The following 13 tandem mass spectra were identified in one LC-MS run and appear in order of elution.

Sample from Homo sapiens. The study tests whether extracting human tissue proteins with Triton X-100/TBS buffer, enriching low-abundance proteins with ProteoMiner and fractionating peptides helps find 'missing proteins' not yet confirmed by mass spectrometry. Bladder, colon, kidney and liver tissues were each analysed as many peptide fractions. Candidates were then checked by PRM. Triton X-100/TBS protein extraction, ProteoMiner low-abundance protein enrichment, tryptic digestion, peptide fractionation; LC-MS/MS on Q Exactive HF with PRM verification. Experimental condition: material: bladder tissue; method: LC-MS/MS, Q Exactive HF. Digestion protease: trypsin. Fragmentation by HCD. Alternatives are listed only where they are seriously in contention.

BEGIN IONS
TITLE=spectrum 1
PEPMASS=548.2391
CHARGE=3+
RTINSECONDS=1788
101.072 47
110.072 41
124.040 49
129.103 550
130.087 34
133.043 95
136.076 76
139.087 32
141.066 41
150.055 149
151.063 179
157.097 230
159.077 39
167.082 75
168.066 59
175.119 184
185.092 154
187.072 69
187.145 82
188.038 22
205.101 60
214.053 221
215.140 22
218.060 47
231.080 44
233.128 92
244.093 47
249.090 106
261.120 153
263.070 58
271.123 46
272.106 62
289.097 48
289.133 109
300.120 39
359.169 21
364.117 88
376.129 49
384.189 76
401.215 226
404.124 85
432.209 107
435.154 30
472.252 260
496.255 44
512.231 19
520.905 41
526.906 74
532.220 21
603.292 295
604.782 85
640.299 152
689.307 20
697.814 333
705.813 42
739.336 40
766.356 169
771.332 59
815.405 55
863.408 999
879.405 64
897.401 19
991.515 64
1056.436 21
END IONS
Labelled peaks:
y1 +R	175.119
y3 +PE	401.215
y4 +A	472.252
y5 +M	603.292
y6 +Y	766.356
y7 +P	863.408
y7(2+)	432.209
y8(2+) +K	496.255
y10(2+) +GC(+57.02)	604.782
y11(2+) +A	640.299
y12(2+) +D	697.814
y13(2+) +M(+15.99)	771.332
b2 +TM(+15.99)	249.090
b3 +D	364.117
b4 +A	435.154
y3-17	384.189
y12-17(2+)	689.307
y13-64(2+)	739.336
b2-64	185.092
b2-18	231.080
b3-64	300.120
precursor-64(3+)	526.906
internal DA-28	159.077
internal DA	187.072
internal GC(+57.02)	218.060
internal DAG	244.093
internal M(+15.99)D	263.070
internal AGC(+57.02)	289.097
internal C(+57.02)K	289.133
internal DAGC(+57.02)	404.124
Imm-C(cam)	133.043
Imm-Y	136.076
Candidate: TM(+15.99)DAGC(+57.02)KPYMAPER (confidence 99%)

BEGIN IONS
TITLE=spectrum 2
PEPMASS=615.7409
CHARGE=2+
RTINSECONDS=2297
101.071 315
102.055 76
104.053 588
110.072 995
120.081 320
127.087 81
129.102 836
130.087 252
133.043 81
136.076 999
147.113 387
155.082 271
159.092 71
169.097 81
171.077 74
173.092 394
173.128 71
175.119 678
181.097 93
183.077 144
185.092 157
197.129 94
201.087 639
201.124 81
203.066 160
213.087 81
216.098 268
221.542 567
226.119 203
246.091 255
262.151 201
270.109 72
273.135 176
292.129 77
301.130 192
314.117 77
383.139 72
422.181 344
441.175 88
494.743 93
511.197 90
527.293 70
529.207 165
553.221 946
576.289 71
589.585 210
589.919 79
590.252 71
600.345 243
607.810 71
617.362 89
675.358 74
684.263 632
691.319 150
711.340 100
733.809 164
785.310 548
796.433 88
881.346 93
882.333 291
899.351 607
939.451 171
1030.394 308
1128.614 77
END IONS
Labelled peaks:
y1 +R	175.119
y2 +S	262.151
y3 +C(+57.02)	422.181
y4 +M	553.221
y5 +M	684.263
y6 +T	785.310
y7 +N	899.351
y8 +M	1030.394
b2 +EA	201.087
y7-18	881.346
y7-17	882.333
y7-18(2+)	441.175
b2-18	183.077
b3-18	314.117
b5-18	529.207
a1	102.055
a2	173.092
internal NT	216.098
internal MN	246.091
Imm-M	104.053
Imm-C(cam)	133.043
Candidate: EAMNTMMC(+57.02)SR (confidence 99%)

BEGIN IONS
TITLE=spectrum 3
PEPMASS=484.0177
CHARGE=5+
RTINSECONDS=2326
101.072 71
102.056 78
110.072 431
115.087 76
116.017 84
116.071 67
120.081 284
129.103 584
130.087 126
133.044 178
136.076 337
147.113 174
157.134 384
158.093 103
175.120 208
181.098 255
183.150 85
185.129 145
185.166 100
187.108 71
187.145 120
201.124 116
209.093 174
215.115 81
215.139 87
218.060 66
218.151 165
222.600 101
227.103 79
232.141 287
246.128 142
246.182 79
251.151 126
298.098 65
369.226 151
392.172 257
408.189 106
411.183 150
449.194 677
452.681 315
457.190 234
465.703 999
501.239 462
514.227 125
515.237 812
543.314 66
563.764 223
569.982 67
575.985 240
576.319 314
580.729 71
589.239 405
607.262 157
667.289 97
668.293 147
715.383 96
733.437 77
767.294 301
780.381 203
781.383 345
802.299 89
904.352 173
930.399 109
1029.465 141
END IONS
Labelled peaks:
y1 +R	175.120
y2 +G	232.141
y3 +C(+57.02)	392.172
y4 +G	449.194
y6 +SA	607.262
y7 +C(+57.02)	767.294
y8 +H	904.352
y8(2+)	452.681
y10(2+) +C(+57.02)I	589.239
b6(2+)	408.189
b7 +D	930.399
b7(2+)	465.703
b8 +V	1029.465
b8(2+)	515.237
b9(2+) +P	563.764
y1-17	158.093
y2-17	215.115
y10-17(2+)	580.729
b7-17(2+)	457.190
internal GC(+57.02)	218.060
internal IH	251.151
internal HC(+57.02)	298.098
internal C(+57.02)IH	411.183
Imm-Q	101.072
Imm-E	102.056
Imm-H	110.072
Imm-C(cam)	133.044
Imm-Y	136.076
Candidate: KYQEHEDVPIC(+57.02)IHC(+57.02)SAGC(+57.02)GR (confidence 99%)

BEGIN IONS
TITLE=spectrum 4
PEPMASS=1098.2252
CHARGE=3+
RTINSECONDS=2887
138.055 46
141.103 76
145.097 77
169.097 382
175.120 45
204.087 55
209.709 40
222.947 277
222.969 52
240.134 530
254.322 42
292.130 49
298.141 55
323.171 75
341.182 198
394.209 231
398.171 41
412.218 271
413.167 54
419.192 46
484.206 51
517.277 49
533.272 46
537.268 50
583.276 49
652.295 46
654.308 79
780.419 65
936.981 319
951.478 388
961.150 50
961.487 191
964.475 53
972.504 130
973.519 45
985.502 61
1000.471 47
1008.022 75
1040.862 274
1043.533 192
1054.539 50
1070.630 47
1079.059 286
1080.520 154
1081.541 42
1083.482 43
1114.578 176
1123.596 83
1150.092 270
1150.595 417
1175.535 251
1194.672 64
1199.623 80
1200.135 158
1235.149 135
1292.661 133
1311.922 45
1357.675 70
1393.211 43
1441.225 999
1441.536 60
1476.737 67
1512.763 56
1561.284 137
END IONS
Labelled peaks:
y1 +R	175.120
y14(2+)	780.419
y17(2+) +PSE	936.981
y18(2+) +A	972.504
y19(2+) +A	1008.022
y20(2+) +A	1043.533
y21(2+) +A	1079.059
y22(2+) +A	1114.578
y23(2+) +A	1150.092
y24(2+) +V	1199.623
y25(2+) +A	1235.149
y26(2+) +D	1292.661
y29(2+) +PAE	1441.225
y30(2+) +A	1476.737
y32(3+) +PA	1040.862
b4	341.182
b5 +A	412.218
b4-18	323.171
b5-18	394.209
a2	145.097
internal AP-28	141.103
internal AP	169.097
internal APA	240.134
internal PAE	298.141
internal PAED	413.167
internal PAEDA	484.206
internal PAAPAE	537.268
internal PAEDAV	583.276
y23(2+)+i	1150.595
Candidate: TAPAAPAEDAVAAAAAAPSEPSEPSRPSPQPKPR (confidence 90%)

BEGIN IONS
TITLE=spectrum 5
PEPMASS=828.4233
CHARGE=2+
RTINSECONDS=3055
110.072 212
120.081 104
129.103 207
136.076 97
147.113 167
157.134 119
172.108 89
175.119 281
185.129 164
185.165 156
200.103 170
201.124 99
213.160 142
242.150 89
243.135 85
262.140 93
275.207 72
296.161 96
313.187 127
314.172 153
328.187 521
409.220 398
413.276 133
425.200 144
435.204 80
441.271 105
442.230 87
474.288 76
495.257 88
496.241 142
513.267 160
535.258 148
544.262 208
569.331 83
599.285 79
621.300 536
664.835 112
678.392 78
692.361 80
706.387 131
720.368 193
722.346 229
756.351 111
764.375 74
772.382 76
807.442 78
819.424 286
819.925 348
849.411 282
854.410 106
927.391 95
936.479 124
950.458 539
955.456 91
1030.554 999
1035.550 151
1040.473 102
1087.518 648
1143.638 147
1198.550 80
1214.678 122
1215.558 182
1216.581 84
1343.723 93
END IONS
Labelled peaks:
y1 +R	175.119
y3 +AY	409.220
y5 +PD	621.300
y6 +V	720.368
y7 +E	849.411
y8 +T	950.458
y9 +H	1087.518
y9(2+)	544.262
y11(2+) +LQ	664.835
y12(2+) +D	722.346
b2 +IV	213.160
b3 +D	328.187
b4 +L	441.271
b5 +Q	569.331
b6 +H	706.387
b7 +T	807.442
b8 +E	936.479
b9 +V	1035.550
y9-18(2+)	535.258
y10-17	1198.550
y10-18(2+)	599.285
a2	185.165
a4	413.276
a6	678.392
precursor-18(2+)	819.424
internal LQ	242.150
Imm-H	110.072
Imm-Y	136.076
precursor-18(2+)+i	819.925
Candidate: IVDLQHTEVPDAYR (confidence 99%)

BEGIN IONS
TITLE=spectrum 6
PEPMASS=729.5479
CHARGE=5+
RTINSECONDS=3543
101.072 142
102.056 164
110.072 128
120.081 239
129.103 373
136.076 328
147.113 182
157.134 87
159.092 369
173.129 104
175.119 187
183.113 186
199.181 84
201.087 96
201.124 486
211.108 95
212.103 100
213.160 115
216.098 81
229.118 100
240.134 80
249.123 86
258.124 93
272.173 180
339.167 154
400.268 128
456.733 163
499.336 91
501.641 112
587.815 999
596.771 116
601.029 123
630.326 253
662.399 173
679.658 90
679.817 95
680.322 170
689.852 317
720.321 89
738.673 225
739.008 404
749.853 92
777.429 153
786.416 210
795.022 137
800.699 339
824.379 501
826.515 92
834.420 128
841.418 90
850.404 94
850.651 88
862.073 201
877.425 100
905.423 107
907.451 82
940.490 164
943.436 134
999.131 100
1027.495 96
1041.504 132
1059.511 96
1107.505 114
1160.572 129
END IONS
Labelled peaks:
y1 +R	175.119
y2 +P	272.173
y3 +K	400.268
y4 +V	499.336
y5 +Y	662.399
y6 +D	777.429
y7 +Y	940.490
y9 +GY	1160.572
y13(2+)	834.420
y16(2+) +QEE	1027.495
y17(2+) +C(+57.02)	1107.505
y17(3+)	738.673
y18(3+) +W	800.699
y19(3+) +A	824.379
y20(3+) +L	862.073
y24(3+)	999.131
b2 +EV	229.118
b9	1059.511
b2-18	211.108
b3-18	339.167
b5-18	630.326
b7-18	841.418
b8-18(2+)	456.733
b9-18	1041.504
b14-18(2+)	850.404
a1	102.056
a2	201.124
internal AE	201.087
internal PN	212.103
internal AW	258.124
Imm-Q	101.072
Imm-H	110.072
Imm-Y	136.076
Imm-W	159.092
y17(3+)+i	739.008
Candidate: EVQKYPNAELAWC(+57.02)QEEHKNQGYYDYVKPR at M+1 (confidence 90%)

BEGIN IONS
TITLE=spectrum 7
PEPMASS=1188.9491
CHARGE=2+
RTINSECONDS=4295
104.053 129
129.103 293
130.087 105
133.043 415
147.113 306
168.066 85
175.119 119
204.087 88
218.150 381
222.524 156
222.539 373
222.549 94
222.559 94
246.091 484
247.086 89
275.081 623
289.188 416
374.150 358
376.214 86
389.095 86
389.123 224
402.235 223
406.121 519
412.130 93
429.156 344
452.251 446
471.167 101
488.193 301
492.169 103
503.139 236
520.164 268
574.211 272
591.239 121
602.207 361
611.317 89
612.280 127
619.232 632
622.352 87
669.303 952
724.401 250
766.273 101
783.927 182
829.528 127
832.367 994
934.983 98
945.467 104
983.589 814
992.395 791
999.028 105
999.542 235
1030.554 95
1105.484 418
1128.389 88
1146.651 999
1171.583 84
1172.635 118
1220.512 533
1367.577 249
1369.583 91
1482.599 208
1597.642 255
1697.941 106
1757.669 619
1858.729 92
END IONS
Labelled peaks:
y1 +K	147.113
y2 +A	218.150
y3 +A	289.188
y4 +Y	452.251
y5 +C(+57.02)	612.280
y6 +G	669.303
y7 +Y	832.367
y8 +C(+57.02)	992.395
y9 +L	1105.484
y10 +D	1220.512
y11 +F	1367.577
y12 +D	1482.599
y13 +D	1597.642
y14 +C(+57.02)	1757.669
b2 +MN	246.091
b3 +C(+57.02)	406.121
b4 +N	520.164
b5 +V	619.232
y1-18	129.103
y1-17	130.087
b3-17	389.095
b4-17	503.139
b5-17	602.207
a4	492.169
a5	591.239
internal NC(+57.02)-28	247.086
internal NC(+57.02)	275.081
internal C(+57.02)NV	374.150
internal NC(+57.02)N	389.123
internal NC(+57.02)NV	488.193
Imm-M	104.053
Imm-C(cam)	133.043
Candidate: MNC(+57.02)NVC(+57.02)DDFDLC(+57.02)YGC(+57.02)YAAK at M+1 (confidence 90%)

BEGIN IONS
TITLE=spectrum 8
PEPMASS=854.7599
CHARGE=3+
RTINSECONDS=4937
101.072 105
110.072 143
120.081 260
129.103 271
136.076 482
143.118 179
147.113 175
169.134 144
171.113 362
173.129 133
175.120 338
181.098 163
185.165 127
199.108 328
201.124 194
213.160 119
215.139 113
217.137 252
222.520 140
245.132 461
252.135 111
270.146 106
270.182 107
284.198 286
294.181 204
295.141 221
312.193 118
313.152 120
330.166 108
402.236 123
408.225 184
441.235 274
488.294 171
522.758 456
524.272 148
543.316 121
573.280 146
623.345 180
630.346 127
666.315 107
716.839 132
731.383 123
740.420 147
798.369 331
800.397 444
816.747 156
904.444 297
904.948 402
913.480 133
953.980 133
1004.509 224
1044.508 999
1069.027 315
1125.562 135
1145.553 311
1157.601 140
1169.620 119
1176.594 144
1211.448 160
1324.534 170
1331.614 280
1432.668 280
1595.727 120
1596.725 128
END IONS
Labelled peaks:
y1 +R	175.120
y4 +QGK	488.294
y6 +QD	731.383
y9 +PSE	1044.508
y9(2+)	522.758
y10 +T	1145.553
y10(2+)	573.280
y12 +GE	1331.614
y12(2+)	666.315
y13 +T	1432.668
y13(2+)	716.839
y14 +Y	1595.727
y14(2+)	798.369
y16(2+) +VL	904.444
y17(2+) +V	953.980
y18(2+) +T	1004.509
y19(2+) +E	1069.027
y20(2+) +I	1125.562
y22(3+) +PT	816.747
b3 +(+43.01)-APT	313.152
b3-18	295.141
b4-18	408.225
internal PT-28	171.113
internal TV-28	173.129
internal PT-18	181.098
internal VL-28	185.165
internal PT	199.108
internal TV	201.124
internal VL	213.160
internal TI	215.139
internal PTI-18	294.181
internal PTI	312.193
internal ETV	330.166
internal PTIE	441.235
Imm-Q	101.072
Imm-Y	136.076
y16(2+)+i	904.948
y14+i	1596.725
Candidate: (+43.01)-APTIETVVLYTGETPSEQDQGKR (confidence 99%)

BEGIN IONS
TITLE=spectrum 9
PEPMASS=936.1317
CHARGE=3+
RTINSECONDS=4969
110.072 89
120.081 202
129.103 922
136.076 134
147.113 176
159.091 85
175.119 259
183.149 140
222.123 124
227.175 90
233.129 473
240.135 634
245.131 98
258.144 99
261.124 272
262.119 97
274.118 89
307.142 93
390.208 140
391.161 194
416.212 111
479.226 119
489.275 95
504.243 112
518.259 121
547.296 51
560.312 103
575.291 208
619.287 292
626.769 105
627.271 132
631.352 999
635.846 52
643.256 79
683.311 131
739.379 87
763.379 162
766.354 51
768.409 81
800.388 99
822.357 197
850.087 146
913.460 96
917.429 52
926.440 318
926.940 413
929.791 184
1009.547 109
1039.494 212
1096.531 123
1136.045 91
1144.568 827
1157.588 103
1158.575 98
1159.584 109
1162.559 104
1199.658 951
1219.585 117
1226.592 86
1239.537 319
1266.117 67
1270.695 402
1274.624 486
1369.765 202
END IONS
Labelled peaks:
y1 +K	147.113
y2 +C(+57.02)	307.142
y5 +PNT	619.287
y6 +F	766.354
y17(2+)	1039.494
y19(2+) +PI	1144.568
y21(2+) +PY	1274.624
y21(3+)	850.087
b2 +EK	258.144
b4 +PY	518.259
y1-18	129.103
y3-17	391.161
y19-17(2+)	1136.045
y21-17(2+)	1266.117
b2-18	240.135
precursor-18(3+)	929.791
Imm-F	120.081
Imm-Y	136.076
Candidate: EKPYPIAEVEQLDRLEEFPNTC(+57.02)K at M+1 (confidence 90%)
Looks chimeric with: FNEIVAPGSVQC(+57.02)LAVLR (2+, m/z 937.01): y1 175.119, b2 262.119, b4 504.243, y11 1199.658, y12 1270.695, y13 1369.765

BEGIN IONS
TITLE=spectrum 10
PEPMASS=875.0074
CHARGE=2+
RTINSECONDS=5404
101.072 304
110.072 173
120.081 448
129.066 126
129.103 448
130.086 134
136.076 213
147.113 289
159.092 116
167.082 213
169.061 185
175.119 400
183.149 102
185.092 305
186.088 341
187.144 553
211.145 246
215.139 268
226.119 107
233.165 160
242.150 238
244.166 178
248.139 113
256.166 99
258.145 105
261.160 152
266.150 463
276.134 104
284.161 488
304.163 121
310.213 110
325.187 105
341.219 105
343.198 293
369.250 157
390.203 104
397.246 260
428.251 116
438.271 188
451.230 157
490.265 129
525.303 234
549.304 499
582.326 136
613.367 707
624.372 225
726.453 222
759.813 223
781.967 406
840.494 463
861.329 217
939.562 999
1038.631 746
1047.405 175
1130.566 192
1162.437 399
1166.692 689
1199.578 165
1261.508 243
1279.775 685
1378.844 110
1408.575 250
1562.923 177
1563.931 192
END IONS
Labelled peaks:
y1 +R	175.119
y2 +E	304.163
y5 +PIV	613.367
y6 +L	726.453
y7 +N	840.494
y8 +V	939.562
y9 +V	1038.631
y10 +Q	1166.692
y11 +L	1279.775
y12 +V	1378.844
y14 +PS	1562.923
y14(2+)	781.967
b2 +GQ	186.088
b6	582.326
b2-17	169.061
b5-18	451.230
internal PSV-18	266.150
internal PSV	284.161
internal PIV	310.213
internal NLP	325.187
internal VLQ	341.219
internal PSVL	397.246
internal SVLQ	428.251
internal NLPI	438.271
internal PSVLQ	525.303
internal PSVLQV	624.372
Imm-Q	101.072
y14+i	1563.931
Candidate: GQPSVLQVVNLPIVER at M+1 (confidence 90%)

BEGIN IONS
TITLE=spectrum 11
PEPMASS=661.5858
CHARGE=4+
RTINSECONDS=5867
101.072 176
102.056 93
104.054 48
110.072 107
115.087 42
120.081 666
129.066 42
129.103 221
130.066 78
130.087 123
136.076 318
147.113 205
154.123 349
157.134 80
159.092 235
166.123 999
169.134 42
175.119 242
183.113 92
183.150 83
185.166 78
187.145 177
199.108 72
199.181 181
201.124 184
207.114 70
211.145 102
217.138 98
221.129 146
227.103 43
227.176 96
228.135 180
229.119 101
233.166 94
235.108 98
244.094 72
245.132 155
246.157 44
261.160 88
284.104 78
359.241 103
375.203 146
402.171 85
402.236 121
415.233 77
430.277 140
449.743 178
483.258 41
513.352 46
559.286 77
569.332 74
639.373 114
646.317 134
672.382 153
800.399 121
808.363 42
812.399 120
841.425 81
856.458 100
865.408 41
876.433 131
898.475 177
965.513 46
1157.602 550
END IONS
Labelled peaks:
y1 +R	175.119
y2 +A	246.157
y3 +L	359.241
y4 +A	430.277
y6 +NQ	672.382
y8 +PE	898.475
y8(2+)	449.743
b2 +LN	228.135
b3 +F	375.203
Imm-Q	101.072
Imm-E	102.056
Imm-H	110.072
Imm-F	120.081
Imm-Y	136.076
Candidate: LNFLYQAAHC(+57.02)VLAQDPENQALAR at M+1 (confidence 90%)

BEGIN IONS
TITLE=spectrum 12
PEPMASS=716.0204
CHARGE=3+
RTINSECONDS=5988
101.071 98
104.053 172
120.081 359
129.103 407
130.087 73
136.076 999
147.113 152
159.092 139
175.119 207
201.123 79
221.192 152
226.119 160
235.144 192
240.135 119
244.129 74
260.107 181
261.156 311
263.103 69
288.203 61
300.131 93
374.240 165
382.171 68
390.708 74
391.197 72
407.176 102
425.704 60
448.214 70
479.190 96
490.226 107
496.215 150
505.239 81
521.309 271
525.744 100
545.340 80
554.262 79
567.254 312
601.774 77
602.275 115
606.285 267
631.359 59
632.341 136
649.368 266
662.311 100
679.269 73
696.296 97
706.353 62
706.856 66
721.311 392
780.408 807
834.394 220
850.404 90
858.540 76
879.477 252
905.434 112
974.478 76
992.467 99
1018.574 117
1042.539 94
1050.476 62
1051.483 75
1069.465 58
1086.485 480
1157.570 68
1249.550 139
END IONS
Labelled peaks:
y1 +K	147.113
y2 +N	261.156
y3 +L	374.240
y4 +F	521.309
y5 +Q	649.368
y6 +M	780.408
y6(2+)	390.708
y7 +V	879.477
y8 +Y	1042.539
y9 +D	1157.570
y1-18	129.103
y1-17	130.087
y2-17	244.129
y5-17	632.341
b4-17	382.171
b5-17	496.215
b6-17	567.254
b7-17	696.296
b10-17	1086.485
b11-17	1249.550
a1	101.071
internal MQ	260.107
internal FD	263.103
internal NNA	300.131
internal KFD	391.197
internal MQF	407.176
internal KFDY	554.262
Imm-M	104.053
Imm-F	120.081
Imm-Y	136.076
Candidate: QGVNNAEKFDYVMQFLNK at M+1 (confidence 90%)

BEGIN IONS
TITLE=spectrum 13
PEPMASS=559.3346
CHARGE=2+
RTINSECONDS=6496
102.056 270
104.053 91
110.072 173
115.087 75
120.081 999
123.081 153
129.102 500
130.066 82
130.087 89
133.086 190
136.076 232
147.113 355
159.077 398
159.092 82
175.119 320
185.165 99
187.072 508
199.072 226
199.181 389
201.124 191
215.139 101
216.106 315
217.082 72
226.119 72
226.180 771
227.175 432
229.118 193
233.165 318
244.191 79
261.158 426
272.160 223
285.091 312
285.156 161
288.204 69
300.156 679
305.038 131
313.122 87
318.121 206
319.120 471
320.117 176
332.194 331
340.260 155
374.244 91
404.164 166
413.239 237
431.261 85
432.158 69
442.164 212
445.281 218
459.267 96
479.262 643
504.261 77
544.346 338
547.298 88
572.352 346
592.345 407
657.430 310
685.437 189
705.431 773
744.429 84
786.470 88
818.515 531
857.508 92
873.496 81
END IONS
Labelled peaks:
y1 +K	147.113
y2 +N	261.158
y3 +A	332.194
y4 +F	479.262
y5 +I	592.345
y6 +L	705.431
y7 +I	818.515
b2 +DA	187.072
b3 +I	300.156
b4 +I	413.239
b7 +LIF	786.470
b8 +A	857.508
y1-18	129.102
y1-17	130.087
a2	159.077
a3	272.160
internal II-28	199.181
internal II	227.175
internal IIL	340.260
internal LIF	374.244
internal LIFA	445.281
Imm-F	120.081
Candidate: DAIILIFANK (confidence 90%)